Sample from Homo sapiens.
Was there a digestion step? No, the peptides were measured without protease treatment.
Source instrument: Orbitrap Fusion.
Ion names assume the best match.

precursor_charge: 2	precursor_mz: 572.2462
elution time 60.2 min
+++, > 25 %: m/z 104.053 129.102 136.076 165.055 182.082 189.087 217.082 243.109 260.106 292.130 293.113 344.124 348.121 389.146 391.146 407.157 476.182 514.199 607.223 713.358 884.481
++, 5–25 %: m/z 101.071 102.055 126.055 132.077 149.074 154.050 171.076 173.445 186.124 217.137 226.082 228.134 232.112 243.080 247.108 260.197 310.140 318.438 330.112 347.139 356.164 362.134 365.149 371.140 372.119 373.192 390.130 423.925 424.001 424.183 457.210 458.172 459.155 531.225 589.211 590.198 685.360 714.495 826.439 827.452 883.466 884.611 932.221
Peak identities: 182.08 [y_1 +Y], 310.14 [y_2 +Q], 424.18 [y_3 +N], 217.08 [b_2 +SE], 348.12 [b_3 +M], 476.18 [b_4 +Q], 607.22 [b_5 +M], 292.13 [y_2-H2O], 293.11 [y_2-NH3], 407.16 [y_3-NH3], 330.11 [b_3-H2O], 458.17 [b_4-H2O], 459.16 [b_4-NH3], 589.21 [b_5-H2O], 590.20 [b_5-NH3], 189.09 [a_2], 373.19 [QMI internal], 391.15 [MQM internal], 101.07 [immonium Q], 102.06 [immonium E], 104.05 [immonium M], 136.08 [immonium Y]
ID: SEMQMINQY (almost certain)
Modifications: none; Precursor mass error: +3.7 ppm; Explained intensity: 46%; Bonds covered: 7 of 8; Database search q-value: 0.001; Species: Homo sapiens